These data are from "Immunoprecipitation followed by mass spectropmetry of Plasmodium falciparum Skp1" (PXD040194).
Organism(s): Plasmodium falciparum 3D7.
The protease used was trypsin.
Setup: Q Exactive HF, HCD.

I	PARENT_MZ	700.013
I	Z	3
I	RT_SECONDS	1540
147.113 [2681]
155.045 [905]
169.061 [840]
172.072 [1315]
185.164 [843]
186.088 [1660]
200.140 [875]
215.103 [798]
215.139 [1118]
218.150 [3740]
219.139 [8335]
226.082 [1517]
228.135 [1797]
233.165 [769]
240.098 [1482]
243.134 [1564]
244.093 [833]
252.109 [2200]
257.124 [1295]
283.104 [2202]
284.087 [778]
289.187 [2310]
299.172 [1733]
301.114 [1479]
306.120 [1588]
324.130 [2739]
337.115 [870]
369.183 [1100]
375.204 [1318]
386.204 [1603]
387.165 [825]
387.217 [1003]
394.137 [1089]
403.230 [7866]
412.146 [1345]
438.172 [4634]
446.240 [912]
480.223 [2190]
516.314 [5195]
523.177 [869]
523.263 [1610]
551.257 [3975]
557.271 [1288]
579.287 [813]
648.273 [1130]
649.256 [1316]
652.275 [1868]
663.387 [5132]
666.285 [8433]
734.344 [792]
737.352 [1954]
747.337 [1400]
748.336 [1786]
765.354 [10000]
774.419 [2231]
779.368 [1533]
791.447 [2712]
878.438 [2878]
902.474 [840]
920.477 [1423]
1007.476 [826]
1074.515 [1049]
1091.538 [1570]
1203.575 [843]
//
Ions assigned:
y1	147.11
b2-18	169.06
internal GN	172.07
internal NA	186.09
y2-18	200.14
internal DV	215.10
internal LE-28	215.14
y2	218.15
internal NE-18	226.08
internal NI	228.14
internal LE	243.13
internal NE	244.09
internal HN	252.11
internal NAA	257.12
internal EGN-18	283.10
y3	289.19
internal INA	299.17
internal EGN	301.11
b3-18	306.12
b3	324.13
internal FIN	375.20
y4-17	386.20
y4	403.23
b4	438.17
internal FINA	446.24
internal HNID	480.22
y5	516.31
a5	523.26
b5	551.26
b6-18	648.27
b6-17	649.26
y6	663.39
b6	666.29
b7-18	747.34
b7	765.35
y7-17	774.42
y7	791.45
b8	878.44
y8-18	902.47
y8	920.48
b9	1007.48
y10-17	1074.52
y10	1091.54
y11-17	1203.58
Possible identities:
#1 GEHNIDVLEGNEQFINAAK | secure
Mods: none; Calculated monoisotopic mass: 2097.0127 Da; Explained intensity: 78%; Bonds covered: 15 of 18; From protein: Trypsin (P00761); Residues: 59-77; Neutral mass: 2097.017 Da; Cleavage: one end was not made by the enzyme; Stretches of unproven order: G1-H3, G10-N11